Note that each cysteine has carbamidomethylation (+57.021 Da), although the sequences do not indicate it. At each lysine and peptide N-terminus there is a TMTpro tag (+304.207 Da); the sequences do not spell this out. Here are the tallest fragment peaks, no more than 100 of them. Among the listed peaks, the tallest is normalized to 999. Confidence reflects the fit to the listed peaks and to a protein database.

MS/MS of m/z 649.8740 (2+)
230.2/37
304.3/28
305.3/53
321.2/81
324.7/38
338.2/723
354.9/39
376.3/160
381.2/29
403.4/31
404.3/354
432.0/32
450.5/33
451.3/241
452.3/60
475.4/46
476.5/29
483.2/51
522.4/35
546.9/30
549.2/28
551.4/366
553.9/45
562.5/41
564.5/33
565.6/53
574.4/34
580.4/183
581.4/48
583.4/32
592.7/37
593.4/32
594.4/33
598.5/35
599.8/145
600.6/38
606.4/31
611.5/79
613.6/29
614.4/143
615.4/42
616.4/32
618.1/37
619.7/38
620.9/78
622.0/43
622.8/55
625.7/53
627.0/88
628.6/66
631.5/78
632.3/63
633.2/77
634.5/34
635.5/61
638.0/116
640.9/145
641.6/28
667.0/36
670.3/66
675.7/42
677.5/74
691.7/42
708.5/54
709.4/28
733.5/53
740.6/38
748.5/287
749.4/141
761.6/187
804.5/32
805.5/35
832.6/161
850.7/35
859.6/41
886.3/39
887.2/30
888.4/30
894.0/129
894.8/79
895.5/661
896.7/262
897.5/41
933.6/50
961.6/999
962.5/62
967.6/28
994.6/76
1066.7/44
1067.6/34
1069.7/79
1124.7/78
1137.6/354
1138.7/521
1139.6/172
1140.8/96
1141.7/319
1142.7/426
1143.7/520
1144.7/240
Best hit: VFPLAEYR, probability 95%
Formula: C56[13C]7H96N12[15N]2O15
Precursor error: -1.6 ppm
Species: Homo sapiens
Peaks accounted for:
ion	m/z
b6	961.6
y2	338.2
y7	895.5
b2	551.4
b1	404.3
y6	748.5
y7 isotope	896.7
b4	761.6
b5	832.6
a1	376.3
p-H2O 2+	640.9
y6 isotope	749.4
y2-NH3	321.2
b7	1124.7
b6 isotope	962.5

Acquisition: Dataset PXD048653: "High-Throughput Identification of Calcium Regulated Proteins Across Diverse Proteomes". The sample was taken from Homo sapiens. Proteome integral solubility alteration (PISA) thermal stability assays were used to find proteins whose thermostability changes with calcium, across human cell lysate, yeast lysate and mouse mitochondria. In these runs, HEK293T lysates treated with EGTA, calcium, magnesium or calcium plus magnesium were heated over a 42-62 °C gradient, and the soluble fractions were TMTpro-multiplexed and fractionated. Recorded for this sample: strain: HEK293T; material: cell lysate, soluble fraction after heating; treatment: thermal gradient 42-62 °C (PISA); fraction: 2. The digest was prepared with trypsin. Peptides were fragmented with CID and the spectra were recorded on Orbitrap Eclipse. Fragments were measured at unit resolution, so match them within 0.5 m/z.